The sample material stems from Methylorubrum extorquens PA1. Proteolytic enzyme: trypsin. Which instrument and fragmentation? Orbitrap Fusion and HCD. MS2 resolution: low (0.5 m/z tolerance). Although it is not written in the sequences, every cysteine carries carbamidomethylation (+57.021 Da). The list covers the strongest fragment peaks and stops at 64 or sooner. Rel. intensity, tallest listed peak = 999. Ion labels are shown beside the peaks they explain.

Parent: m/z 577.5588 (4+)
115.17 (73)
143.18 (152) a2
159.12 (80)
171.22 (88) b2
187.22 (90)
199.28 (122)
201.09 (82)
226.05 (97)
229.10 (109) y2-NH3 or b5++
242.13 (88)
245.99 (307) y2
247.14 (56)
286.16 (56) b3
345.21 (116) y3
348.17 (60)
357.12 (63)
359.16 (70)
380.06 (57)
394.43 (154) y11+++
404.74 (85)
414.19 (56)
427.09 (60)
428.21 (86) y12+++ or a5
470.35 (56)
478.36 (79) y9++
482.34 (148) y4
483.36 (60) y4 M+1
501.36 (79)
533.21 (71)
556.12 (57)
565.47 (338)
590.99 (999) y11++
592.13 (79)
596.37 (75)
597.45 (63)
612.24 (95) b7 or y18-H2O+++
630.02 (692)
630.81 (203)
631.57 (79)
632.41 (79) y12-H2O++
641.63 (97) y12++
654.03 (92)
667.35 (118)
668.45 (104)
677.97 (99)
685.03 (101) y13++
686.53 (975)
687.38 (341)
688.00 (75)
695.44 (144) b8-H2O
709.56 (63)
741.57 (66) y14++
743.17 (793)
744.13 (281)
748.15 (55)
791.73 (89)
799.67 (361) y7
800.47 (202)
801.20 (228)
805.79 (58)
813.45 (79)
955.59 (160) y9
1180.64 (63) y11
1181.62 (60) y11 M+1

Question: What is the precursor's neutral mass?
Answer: Take the m/z, subtract 1.00728, multiply what remains by 4, and you get 2306.206 Da.

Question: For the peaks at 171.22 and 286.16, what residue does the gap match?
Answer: The residue matching the gap of 114.94 is aspartate (D), residue mass 115.03.

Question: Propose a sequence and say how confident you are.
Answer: VADGLGVTIISTPQGVMADHVAR (prob. 99%)

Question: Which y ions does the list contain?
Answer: y2, y3, y4, y7, y9, y11, y12, y13 and y14.

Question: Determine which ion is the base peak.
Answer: The ion observed at m/z 590.99 is y11++. It represents the last 11 residues (PQGVMADHVAR), charge 2+.